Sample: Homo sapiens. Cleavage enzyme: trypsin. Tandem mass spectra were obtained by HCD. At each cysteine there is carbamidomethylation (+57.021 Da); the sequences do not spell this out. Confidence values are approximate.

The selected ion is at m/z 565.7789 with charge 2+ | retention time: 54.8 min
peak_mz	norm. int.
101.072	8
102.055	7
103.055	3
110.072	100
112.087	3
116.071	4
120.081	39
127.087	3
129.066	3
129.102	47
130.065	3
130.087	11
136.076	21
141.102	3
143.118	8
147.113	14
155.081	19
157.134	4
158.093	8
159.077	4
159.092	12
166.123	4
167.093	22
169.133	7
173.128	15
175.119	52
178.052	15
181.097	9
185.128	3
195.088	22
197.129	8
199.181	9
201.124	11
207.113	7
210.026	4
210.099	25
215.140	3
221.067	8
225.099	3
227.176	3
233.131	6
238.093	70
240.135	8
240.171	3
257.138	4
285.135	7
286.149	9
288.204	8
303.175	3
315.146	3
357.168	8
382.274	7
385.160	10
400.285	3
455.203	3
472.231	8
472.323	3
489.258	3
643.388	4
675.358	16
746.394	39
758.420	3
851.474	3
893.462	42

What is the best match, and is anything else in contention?
[Carbamyl]-GHFASVWQR (confident)

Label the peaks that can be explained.
101.07 = imm. Q | 110.07 = imm. H | 112.09 = imm. R-NH3 | 120.08 = imm. F | 158.09 = y1-NH3 | 159.08 = int AS | 159.09 = imm. W | 175.12 = y1 | 210.10 = a2 | 238.09 = b2 | 257.14 = int HF-CO | 285.14 = int HF | 286.15 = y2-NH3 | 303.18 = y2 | 315.15 = int WQ | 357.17 = a3 | 385.16 = b3 | 472.23 = y3-NH3 | 489.26 = y3 | 675.36 = y5 | 746.39 = y6 | 893.46 = y7

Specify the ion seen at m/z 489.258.
The peak at m/z 489.258 is y3: the last 3 residues (WQR), charge 1+.

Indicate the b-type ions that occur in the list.
b2 and b3.

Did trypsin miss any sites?
Zero.